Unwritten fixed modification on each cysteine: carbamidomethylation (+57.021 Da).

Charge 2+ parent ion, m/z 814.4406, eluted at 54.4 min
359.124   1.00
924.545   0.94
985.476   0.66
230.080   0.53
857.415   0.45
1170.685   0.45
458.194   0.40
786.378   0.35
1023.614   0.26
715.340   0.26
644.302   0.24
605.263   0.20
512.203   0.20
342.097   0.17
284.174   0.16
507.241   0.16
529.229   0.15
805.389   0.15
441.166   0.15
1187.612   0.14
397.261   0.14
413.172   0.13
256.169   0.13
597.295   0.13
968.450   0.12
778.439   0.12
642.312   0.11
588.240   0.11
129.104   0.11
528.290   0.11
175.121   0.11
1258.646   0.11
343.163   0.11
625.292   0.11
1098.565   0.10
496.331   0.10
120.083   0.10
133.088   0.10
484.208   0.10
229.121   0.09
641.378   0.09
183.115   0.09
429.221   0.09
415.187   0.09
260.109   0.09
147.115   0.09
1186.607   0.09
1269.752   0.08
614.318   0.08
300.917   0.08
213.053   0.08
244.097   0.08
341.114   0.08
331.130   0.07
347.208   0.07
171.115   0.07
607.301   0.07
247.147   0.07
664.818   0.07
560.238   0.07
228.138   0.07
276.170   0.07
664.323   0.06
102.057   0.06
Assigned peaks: 359.124 = b3; 924.545 = y8; 230.080 = b2; 1170.685 = y10; 458.194 = b4; 1023.614 = y9; 605.263 = b5; 342.097 = b3-NH3; 284.174 = y2; 441.166 = b4-NH3; 397.261 = y3; 588.240 = b5-NH3; 129.104 = y1-H2O; 528.290 = internal PTMVV; 343.163 = internal NEV; 496.331 = y4; 120.083 = F immonium; 229.121 = internal EV; 641.378 = internal PTMVVL; 429.221 = internal VPTM; 147.115 = y1; 1269.752 = y11; 213.053 = b2-NH3; 244.097 = internal NE; 341.114 = b3-H2O; 331.130 = a3; 247.147 = internal VF; 102.057 = E immonium
Peptide matches:
1. DNEVFVPTMVVLHK | almost certain
PTMs: none
Molecular formula: C74H118N18O21S
Calculated mass: 1626.8440 Da
Bonds covered: 9 of 13
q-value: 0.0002

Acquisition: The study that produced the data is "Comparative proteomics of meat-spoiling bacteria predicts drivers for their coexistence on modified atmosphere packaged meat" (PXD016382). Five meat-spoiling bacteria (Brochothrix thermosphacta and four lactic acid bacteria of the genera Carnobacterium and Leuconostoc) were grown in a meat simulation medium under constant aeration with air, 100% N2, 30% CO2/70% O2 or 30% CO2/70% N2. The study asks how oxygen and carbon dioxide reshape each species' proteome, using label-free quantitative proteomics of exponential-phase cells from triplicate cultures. Sample details: material: bacterial cells; medium: meat simulation medium; time: exponential growth phase. Digested with trypsin. For these measurements the instrument was Q Exactive HF-X and fragmentation was done by HCD.